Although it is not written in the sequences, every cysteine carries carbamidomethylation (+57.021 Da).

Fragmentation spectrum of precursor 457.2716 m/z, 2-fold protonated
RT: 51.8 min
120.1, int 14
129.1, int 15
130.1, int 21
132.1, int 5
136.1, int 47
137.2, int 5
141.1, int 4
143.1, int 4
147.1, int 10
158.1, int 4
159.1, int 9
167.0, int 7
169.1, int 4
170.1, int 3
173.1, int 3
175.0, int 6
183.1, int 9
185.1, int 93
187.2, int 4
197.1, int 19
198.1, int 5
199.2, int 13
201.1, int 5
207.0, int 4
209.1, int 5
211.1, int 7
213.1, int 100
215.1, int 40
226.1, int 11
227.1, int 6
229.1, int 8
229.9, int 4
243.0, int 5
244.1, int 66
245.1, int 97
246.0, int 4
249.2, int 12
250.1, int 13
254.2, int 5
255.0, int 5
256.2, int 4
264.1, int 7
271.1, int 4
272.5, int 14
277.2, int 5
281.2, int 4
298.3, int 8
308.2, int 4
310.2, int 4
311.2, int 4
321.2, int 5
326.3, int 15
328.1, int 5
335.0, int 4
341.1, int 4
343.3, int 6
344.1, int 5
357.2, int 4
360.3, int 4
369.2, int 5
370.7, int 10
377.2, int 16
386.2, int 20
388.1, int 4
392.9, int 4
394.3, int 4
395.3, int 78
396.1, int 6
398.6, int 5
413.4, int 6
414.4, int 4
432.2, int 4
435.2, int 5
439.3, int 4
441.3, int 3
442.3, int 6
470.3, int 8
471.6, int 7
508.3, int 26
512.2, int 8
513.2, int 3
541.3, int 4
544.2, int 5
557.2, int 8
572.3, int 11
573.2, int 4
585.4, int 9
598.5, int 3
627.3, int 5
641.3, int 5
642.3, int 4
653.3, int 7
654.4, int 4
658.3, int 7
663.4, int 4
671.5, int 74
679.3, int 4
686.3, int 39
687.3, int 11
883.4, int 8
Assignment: EIYLPIR[+10.0083] (prob. 99%)
Modifications: a heavy SILAC label on R7 | Calculated monoisotopic mass: 912.5308 Da | Precursor error: -2.4 ppm | Bond coverage: 5 of 6 | Protein match: Inactive hydroxysteroid dehydrogenase-like protein 1 (HSDL1, Q3SXM5) | Position in protein: 131-137 | Order not fixed by the main ion series: E1-I2
Peak assignments: 185.1 y1, 298.3 y2, 395.3 y3, 508.3 y4, 671.5 y5, 243.0 b2, 377.2 y3-H2O, 215.1 a2, 136.1 imm Y, 396.1 y3 isotope

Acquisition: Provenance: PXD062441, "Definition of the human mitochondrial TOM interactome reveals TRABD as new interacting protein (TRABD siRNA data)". Organism: Homo sapiens. Sample details: strain: HEK293 Flp-In T-REx; material: whole cell lysate; medium: SILAC DMEM high glucose with 10% dialyzed FBS; time: 72 h after siRNA transfection; silac mix: TRABD siRNA versus non-targeting siRNA. Digestion protease: trypsin. Note that the data were acquired on Orbitrap Ascend with HCD fragmentation. Fragment m/z values are accurate only to about 0.5.